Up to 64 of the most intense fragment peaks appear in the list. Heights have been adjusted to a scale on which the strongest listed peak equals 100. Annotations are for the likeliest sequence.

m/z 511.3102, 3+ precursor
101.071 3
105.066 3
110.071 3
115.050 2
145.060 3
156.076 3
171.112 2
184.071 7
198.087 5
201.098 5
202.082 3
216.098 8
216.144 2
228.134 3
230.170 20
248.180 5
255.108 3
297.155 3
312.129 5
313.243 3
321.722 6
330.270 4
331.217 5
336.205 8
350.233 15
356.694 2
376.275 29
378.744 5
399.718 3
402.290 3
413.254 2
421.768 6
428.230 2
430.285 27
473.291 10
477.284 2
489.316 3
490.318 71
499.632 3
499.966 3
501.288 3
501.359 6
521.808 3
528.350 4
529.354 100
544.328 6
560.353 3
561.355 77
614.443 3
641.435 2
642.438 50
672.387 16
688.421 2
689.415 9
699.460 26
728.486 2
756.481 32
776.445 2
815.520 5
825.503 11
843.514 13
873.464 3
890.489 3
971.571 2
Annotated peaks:
b3	529.354
y3	561.355
y2	490.318
b4	642.438
b6	756.481
y1	376.275
b2	430.285
b5	699.460
tag ion	230.170
y4-NH3	672.387
b7	843.514
b7-H2O	825.503
y2-NH3	473.291
y4	689.415
int SQ	216.098
int GGS-H2O	184.071
a3	501.359
y3-NH3	544.328
b1	331.217
int SQ-H2O	198.087
a7	815.520
y7	890.489
a4	614.443
int GGS	202.082
int IGG	228.134
Imm-Q	101.071
int GS	145.060
y7-NH3	873.464
a2	402.290
int GG	115.050
int IG	171.112
b8	971.571
y5	776.445
a6	728.486
Best match: [+229.1629]-TVVIGGSQANK[+229.1629] (confident)
Mods: a TMT 6/10/11-plex tag on the N-terminus and a TMT 6/10/11-plex tag on K11
Molecular formula: C61[13C]8H120N16[15N]2O20
Monoisotopic mass: 1530.9135 Da
Error: -3.1 ppm
Share of listed intensity explained: 83%
Organism: Chaetomium thermophilum
Stretches of unproven order: none

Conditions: Source organism: Thermochaetoides thermophila. The sample: strain: CGMCC 3.17990; material: mycelium; medium: CCM medium; time: 3 days growth; temperature: 30, 50 and 55 °C mixed in one TMT set; fraction: 1. Peptides were generated by digestion with trypsin. Spectra from Q Exactive Plus, fragmentation method HCD.